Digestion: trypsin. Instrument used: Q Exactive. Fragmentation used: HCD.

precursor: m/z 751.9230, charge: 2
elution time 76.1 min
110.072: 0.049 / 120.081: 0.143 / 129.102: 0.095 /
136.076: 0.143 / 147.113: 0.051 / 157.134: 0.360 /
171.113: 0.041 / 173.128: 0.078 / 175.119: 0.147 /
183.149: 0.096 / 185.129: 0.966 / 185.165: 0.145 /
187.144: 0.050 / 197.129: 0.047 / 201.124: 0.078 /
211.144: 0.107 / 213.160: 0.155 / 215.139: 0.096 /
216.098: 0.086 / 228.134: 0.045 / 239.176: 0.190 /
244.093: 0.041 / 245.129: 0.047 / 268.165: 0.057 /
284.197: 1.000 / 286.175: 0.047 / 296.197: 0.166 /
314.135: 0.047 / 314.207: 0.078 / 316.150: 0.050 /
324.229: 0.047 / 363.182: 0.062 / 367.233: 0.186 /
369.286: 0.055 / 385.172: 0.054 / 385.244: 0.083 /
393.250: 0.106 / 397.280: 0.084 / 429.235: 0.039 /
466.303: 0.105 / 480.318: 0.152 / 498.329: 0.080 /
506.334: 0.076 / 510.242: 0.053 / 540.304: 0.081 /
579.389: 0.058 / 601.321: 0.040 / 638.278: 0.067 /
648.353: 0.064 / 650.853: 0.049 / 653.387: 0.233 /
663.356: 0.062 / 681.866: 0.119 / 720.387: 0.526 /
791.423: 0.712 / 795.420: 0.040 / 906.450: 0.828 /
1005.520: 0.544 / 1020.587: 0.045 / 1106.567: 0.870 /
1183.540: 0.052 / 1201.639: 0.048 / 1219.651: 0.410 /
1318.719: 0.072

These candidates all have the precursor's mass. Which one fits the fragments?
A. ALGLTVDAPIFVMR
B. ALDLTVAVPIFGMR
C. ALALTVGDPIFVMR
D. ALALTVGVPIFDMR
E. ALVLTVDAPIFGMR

Choice E (ALVLTVDAPIFGMR).

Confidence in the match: 0.99
Peak labels:
284.197: b3
185.129: b2
1106.567: y10
906.450: y8
791.423: y7
1005.520: y9
720.387: y6
1219.651: y11
157.134: a2
296.197: int VLT-H2O
213.160: int LV
480.318: b5-H2O
175.119: y1
185.165: int LV-CO
120.081: Imm-F
211.144: int PI
183.149: int PI-CO
215.139: int LT
397.280: b4
498.329: b5
173.128: int TV-CO
201.124: int TV
314.207: int VLT
1318.719: y12
363.182: y3
579.389: b6-H2O
369.286: a4
187.144: int LT-CO
316.150: int TVD
650.853: y12-H2O++
1201.639: y11-H2O
197.129: int LT-H2O
601.321: y11-H2O++
429.235: int LTVD